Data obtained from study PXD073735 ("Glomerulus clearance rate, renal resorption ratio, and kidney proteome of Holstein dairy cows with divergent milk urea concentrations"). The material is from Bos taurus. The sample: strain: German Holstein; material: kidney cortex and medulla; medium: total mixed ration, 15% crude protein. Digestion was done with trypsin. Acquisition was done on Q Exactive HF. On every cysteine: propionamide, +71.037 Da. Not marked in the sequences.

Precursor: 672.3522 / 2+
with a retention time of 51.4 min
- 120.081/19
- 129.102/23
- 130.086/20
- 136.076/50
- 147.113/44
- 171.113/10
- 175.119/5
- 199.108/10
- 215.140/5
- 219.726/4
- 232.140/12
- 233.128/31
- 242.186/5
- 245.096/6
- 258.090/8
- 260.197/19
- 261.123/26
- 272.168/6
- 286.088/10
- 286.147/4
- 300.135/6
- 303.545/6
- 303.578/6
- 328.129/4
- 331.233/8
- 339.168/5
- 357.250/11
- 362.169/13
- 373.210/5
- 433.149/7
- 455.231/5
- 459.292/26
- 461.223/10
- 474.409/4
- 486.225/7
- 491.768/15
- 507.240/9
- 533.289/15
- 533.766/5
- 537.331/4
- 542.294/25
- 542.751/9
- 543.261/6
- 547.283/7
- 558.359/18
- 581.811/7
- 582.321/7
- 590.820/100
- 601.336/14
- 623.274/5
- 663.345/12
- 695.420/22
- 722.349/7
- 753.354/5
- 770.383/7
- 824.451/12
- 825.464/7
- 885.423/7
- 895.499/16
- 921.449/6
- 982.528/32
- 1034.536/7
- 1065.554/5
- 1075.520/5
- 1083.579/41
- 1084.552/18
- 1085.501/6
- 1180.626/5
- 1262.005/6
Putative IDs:
- YPTSAEHVGAALK (0.99)
Molecular formula: C60H94N16O19 | Matched intensity: 68% | Backbone bonds with an ion: 10 of 12 | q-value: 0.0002 | Organism: Bos taurus | Observed mass: 1342.690 Da | Specificity: one end was not made by the enzyme
Peak assignments: y1 at 147.113; y2 at 260.197; y3 at 331.233; y5 at 459.292; y6 at 558.359; y7 at 695.420; y9 at 895.499; y10 at 982.528; y10 2+ at 491.768; y11 at 1083.579; y11 2+ at 542.294; y12 at 1180.626; y12 2+ at 590.820; b2 at 261.123; b3 at 362.169; b10 2+ at 507.240; b11 2+ at 542.751; y1-H2O at 129.102; y1-NH3 at 130.086; y2-H2O at 242.186; y11-H2O 2+ at 533.289; y12-H2O 2+ at 581.811; a2 at 233.128; parent-H2O 2+ at 663.345; int. PT-CO at 171.113; int. PT at 199.108; int. PTSAEH at 623.274; imm. Y at 136.076